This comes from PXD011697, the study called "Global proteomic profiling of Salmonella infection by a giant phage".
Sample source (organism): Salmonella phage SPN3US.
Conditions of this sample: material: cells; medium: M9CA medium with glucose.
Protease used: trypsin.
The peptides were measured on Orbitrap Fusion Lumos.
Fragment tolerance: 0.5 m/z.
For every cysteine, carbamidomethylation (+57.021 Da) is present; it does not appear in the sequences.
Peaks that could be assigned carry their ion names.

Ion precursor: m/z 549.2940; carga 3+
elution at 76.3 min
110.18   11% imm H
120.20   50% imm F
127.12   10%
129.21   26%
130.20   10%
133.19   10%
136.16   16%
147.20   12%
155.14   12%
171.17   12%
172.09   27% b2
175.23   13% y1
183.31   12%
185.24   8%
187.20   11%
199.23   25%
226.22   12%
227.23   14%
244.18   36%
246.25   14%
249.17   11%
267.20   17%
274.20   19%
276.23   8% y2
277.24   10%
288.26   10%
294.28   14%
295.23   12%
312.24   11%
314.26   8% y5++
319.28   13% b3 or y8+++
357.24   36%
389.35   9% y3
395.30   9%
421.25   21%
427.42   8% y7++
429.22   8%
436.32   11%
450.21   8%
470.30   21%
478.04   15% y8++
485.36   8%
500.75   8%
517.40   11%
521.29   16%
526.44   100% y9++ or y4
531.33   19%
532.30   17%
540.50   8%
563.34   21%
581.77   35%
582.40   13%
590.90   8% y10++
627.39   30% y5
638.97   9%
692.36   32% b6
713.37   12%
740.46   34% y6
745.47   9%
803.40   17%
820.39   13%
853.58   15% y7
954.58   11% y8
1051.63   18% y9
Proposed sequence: GNFFEPTILTHITR
How sure: confident, 99%
Close rivals: n/a
Mods: none
Theoretical neutral mass: 1644.8624 Da
Share of listed intensity explained: 38%
Measured neutral mass: 1644.860 Da